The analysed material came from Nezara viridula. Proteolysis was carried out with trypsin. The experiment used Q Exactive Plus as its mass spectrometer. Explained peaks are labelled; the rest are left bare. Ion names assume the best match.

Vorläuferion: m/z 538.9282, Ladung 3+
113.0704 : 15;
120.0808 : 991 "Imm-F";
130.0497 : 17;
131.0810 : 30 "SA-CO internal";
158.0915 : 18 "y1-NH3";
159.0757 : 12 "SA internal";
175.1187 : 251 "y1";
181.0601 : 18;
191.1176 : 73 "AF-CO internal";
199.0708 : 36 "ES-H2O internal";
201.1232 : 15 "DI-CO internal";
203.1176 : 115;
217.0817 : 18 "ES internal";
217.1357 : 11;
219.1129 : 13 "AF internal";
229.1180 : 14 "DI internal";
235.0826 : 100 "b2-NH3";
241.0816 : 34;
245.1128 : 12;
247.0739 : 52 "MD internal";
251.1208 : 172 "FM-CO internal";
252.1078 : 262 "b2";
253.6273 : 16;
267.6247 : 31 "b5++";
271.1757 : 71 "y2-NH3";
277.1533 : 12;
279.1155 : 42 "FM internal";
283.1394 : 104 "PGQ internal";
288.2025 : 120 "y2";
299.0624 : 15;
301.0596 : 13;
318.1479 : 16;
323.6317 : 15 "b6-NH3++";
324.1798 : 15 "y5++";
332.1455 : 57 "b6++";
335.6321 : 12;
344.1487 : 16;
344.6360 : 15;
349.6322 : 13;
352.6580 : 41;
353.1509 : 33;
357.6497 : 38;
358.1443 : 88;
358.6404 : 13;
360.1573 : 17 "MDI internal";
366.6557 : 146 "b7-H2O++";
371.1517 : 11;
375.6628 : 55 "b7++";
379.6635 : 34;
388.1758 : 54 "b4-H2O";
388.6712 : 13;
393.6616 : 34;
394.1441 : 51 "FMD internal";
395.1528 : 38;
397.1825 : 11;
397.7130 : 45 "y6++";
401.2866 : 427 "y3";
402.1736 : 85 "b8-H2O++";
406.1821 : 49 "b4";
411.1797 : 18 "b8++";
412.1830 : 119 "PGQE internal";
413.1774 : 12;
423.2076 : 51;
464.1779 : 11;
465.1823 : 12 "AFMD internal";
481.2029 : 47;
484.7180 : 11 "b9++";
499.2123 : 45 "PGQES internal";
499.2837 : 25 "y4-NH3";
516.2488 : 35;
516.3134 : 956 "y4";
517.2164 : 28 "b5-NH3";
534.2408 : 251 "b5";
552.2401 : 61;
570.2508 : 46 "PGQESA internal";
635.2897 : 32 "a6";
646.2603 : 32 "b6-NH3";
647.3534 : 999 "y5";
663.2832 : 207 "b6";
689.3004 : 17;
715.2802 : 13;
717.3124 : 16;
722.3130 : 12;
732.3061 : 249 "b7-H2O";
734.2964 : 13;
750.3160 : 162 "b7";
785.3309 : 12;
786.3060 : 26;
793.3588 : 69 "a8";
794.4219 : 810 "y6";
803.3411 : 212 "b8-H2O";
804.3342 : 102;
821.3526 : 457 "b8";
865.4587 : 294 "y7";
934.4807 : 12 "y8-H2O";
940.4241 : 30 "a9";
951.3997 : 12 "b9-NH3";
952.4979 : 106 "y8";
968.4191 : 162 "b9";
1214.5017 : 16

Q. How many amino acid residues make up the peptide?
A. Peptide length = 14 residues.

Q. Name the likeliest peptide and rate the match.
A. NHPGQESAFMDILR
Reliability: 99%

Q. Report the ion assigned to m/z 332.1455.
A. m/z 332.1455 is identified as b6++, representing the first 6 residues (NHPGQE), charge 2+.

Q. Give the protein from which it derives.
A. Neuropeptide (NEZAVI_LOCUS7024, A0A9P0MK92), residues 50 to 63.

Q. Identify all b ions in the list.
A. b2, b4, b5, b6, b7, b8 and b9.

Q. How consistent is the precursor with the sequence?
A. The mass error is +0.5 ppm, as the calculated m/z is 538.9280.